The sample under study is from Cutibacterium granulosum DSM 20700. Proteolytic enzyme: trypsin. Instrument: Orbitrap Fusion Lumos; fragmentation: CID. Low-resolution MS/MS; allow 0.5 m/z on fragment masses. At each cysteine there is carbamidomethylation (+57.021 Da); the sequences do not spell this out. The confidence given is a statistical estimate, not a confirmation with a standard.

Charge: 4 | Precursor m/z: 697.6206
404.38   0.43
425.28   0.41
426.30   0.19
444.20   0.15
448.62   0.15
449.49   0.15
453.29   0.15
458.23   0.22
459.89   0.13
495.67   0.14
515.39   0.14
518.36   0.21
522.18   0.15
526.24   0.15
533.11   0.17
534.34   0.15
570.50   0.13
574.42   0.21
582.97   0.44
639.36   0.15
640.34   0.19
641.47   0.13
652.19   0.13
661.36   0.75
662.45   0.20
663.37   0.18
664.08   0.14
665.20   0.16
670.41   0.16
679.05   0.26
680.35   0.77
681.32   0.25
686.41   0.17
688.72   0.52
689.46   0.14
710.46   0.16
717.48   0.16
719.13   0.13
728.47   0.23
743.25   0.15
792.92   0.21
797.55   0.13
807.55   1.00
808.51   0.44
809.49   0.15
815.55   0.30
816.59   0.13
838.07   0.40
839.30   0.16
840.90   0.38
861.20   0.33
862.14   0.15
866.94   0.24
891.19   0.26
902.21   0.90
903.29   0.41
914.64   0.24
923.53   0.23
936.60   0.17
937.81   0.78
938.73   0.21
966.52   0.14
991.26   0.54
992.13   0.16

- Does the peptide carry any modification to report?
  Negative.

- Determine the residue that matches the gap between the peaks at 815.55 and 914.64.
  The gap is 99.09, which matches valine (V), residue mass 99.07.

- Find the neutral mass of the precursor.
  Computed: 2786.453 Da. Method: (m/z − 1.00728) × 4.

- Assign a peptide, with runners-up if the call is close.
    TRLFPLSVAGAFHSVHMEPAVDHLR (confident, 99%)

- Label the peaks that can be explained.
  404.38: y7++
425.28: y3+
518.36: b4+
582.97: y15+++
639.36: y5+
661.36: b18+++
710.46: y6+
728.47: b6+
743.25: b14++
797.55: b7-H2O+
807.55: y7+
808.51: y7+ iso1
815.55: b7+
816.59: b7+ iso1
838.07: y14++
861.20: b16++
902.21: y16++
914.64: b8+
936.60: y8+
937.81: y17++
991.26: b18++

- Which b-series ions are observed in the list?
  b4, b6, b7, b8, b14, b16 and b18.

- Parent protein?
  [acyl-carrier-protein] S-malonyltransferase (H641_00819, U1GNR2), residues 180 to 204; number of other genes with the same peptide: 2.

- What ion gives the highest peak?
  The ion at m/z 807.55 is y7+, corresponding to the last 7 residues (PAVDHLR), charge 1+.

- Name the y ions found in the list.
  y3, y5, y6, y7, y8, y14, y15, y16 and y17.